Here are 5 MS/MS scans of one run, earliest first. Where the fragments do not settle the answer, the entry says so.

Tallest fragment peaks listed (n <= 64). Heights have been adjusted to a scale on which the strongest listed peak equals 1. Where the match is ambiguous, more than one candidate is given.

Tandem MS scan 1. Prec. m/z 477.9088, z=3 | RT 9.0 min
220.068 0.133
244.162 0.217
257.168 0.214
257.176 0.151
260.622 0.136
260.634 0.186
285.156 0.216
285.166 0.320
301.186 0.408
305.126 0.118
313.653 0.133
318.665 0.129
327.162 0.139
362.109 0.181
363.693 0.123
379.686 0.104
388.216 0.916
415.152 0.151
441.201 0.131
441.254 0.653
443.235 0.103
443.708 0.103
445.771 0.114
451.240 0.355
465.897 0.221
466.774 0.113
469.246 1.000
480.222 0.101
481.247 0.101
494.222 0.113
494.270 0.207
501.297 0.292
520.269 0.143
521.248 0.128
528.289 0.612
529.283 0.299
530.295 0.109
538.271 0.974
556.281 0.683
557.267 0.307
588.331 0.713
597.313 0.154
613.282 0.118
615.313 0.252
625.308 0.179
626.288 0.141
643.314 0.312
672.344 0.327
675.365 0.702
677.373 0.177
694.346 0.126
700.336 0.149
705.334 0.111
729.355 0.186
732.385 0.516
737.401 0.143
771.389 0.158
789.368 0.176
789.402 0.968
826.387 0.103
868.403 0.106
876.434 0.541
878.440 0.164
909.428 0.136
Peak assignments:
244.162,y2
301.186,y3
388.216,y4
501.297,y5
588.331,y6
675.365,y7
732.385,y8
789.402,y9
876.434,y10
285.166,b3
469.246,b5
556.281,b6
643.314,b7
700.336,b8
771.389,y9-H2O
451.240,b5-H2O
538.271,b6-H2O
625.308,b7-H2O
626.288,b7-NH3
313.653,b7-NH3++
826.387,b10-H2O
557.267,b13-H2O++
257.168,a3
441.254,a5
528.289,a6
615.313,a7
Candidate sequences: {"RGAPSSSGGSSISGPK": "99%"}
Taxon: Rattus norvegicus
Precursor neutral mass: 1430.705 Da

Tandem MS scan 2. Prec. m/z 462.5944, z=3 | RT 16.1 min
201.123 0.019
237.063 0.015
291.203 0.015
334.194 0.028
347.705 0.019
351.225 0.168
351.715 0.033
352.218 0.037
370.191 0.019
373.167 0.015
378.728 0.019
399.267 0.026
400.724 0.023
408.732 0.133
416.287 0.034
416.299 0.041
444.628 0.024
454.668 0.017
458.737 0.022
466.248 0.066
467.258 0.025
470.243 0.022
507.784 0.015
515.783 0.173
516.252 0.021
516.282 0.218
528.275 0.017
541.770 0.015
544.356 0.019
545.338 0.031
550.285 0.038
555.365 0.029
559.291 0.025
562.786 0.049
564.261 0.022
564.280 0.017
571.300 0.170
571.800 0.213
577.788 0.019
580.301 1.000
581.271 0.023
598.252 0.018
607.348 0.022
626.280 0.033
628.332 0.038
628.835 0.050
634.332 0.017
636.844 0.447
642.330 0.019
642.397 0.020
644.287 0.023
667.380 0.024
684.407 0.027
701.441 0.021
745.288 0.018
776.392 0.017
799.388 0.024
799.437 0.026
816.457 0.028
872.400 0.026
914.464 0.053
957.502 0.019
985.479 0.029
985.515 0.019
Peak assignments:
416.299,y3
701.441,y5
351.225,y5++
816.457,y6
408.732,y6++
466.248,y7++
515.783,y8++
580.301,y9++
636.844,y10++
399.267,y3-NH3
555.365,y4-NH3
684.407,y5-NH3
799.437,y6-NH3
914.464,y7-NH3
571.300,y9-H2O++
571.800,y9-NH3++
628.332,y10-NH3++
516.282,y8++ isotope
628.835,y10-NH3++ isotope
Candidate sequences: {"LIEVDDERKLR": "99%"}
Precursor neutral mass: 1384.761 Da

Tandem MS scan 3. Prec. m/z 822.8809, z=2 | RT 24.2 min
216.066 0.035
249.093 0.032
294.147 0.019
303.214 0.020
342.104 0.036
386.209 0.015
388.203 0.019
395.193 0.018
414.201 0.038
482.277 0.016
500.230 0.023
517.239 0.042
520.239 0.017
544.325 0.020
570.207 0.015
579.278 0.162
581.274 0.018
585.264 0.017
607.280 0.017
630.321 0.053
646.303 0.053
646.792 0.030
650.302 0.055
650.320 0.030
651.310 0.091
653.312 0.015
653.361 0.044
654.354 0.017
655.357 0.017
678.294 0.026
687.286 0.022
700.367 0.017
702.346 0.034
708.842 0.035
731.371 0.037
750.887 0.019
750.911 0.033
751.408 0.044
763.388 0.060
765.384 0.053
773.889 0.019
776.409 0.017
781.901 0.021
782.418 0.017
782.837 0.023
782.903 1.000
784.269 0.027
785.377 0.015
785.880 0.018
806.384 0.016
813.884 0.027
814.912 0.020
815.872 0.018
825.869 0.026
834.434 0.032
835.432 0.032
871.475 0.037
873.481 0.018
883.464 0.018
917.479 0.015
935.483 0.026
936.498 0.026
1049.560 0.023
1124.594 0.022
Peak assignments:
294.147,y2
395.193,y3
579.278,y5
650.320,y6
763.388,y7
834.434,y8
388.203,b3
517.239,b4
630.321,b5
917.479,y9-H3PO4
773.889,parent-H3PO4++
813.884,parent-H2O++
835.432,y8 isotope
Candidate sequences: {"MQKEIT(+79.97)ALAPSTM(+15.99)K": "65%"}
Precursor neutral mass: 1643.747 Da

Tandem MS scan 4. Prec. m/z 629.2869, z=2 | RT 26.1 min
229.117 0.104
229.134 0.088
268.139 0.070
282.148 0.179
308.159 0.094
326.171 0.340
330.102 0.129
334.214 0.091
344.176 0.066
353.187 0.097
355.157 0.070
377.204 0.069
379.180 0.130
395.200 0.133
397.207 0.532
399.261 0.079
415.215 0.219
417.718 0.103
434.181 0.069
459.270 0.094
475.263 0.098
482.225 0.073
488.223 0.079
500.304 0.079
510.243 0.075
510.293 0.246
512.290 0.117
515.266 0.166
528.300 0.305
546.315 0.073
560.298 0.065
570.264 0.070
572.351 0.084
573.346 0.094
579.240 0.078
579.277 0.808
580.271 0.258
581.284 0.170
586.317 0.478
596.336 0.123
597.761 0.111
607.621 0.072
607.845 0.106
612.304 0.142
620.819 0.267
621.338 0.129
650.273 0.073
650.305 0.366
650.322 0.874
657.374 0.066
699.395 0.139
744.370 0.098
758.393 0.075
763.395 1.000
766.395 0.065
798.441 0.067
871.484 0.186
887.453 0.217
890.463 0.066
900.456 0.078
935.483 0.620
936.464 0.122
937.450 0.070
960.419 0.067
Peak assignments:
395.200,y3
482.225,y4
579.277,y5
650.322,y6
763.395,y7
417.718,y8++
586.317,y6-CH4SO
699.395,y7-CH4SO
326.171,b3-H3PO4
397.207,b4-H3PO4
510.293,b5-H3PO4
Candidate sequences: {"EIT(+79.97)ALAPSTM(+15.99)K": "90%"}
Precursor neutral mass: 1256.559 Da

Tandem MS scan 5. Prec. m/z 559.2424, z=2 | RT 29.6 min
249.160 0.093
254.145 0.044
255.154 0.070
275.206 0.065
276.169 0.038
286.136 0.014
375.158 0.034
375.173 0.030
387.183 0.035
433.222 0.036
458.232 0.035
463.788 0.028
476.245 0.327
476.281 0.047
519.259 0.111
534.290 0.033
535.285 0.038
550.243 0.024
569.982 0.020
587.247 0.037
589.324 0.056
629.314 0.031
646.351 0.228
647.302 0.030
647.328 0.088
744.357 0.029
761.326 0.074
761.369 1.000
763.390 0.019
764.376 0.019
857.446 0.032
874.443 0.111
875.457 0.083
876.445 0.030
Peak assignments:
476.245,y4
589.324,y5
646.351,y6
761.369,y7
458.232,y4-H2O
629.314,y6-NH3
744.357,y7-NH3
857.446,y8-NH3
550.243,parent-H2O++
Candidate sequences: {"Y(+79.97)LDGLTAER": "75%"}
Precursor neutral mass: 1116.470 Da

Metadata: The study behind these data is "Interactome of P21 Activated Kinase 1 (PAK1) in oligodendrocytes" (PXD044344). organism=Rattus norvegicus. The study asks which proteins bind P21-activated kinase 1 (PAK1) in oligodendrocytes, to find candidate regulators that keep PAK1 inactive during myelin formation. PAK1 was immunoprecipitated from primary rat oligodendrocyte cultures and its binding partners were identified by mass spectrometry. Proteins were proteolysed with trypsin. Mass spectrometer: timsTOF Pro.